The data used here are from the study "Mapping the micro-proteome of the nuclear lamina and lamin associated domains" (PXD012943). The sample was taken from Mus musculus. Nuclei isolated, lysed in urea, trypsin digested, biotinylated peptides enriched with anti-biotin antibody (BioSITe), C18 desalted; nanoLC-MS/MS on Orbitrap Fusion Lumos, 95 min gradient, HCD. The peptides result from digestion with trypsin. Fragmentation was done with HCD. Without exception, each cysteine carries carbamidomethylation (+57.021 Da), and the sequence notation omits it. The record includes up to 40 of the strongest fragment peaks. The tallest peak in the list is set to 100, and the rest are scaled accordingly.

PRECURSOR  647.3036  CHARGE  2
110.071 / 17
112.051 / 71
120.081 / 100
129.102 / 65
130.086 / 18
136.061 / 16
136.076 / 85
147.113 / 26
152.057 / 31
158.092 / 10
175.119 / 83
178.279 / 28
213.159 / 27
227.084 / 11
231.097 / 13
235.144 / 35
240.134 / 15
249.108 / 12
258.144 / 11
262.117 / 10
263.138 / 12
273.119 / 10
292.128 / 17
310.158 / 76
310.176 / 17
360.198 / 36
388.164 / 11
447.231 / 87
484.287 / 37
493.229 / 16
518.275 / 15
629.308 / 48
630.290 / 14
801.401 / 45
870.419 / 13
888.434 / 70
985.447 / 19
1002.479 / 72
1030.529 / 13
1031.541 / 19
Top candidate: SGFNSK(+226.08)SGQR (probable, 90%)
Modified residues: biotinylation on K6 | Formula: C53H84N18O18S | Mass error: -0.4 ppm | Bonds covered: 6 of 9 | Protein: Heterogeneous nuclear ribonucleoproteins C1/C2 (Hnrnpc, Q9Z204) | Residues: 171-180 | Taxon: Mus musculus | Observed mass: 1292.593 Da | Order not fixed by the main ion series: S1-F3, G8-Q9
Fragment matches: y1 175.12 | y3 360.20 | y4 447.23 | y5 801.40 | y6 888.43 | y7 1002.48 | b3 292.13 | y1-NH3 158.09 | y6-H2O 870.42 | y7-NH3 985.45 | y7-NH3++ 493.23 | b4-H2O 388.16 | int FN 262.12 | int SGQ 273.12 | immonium F 120.08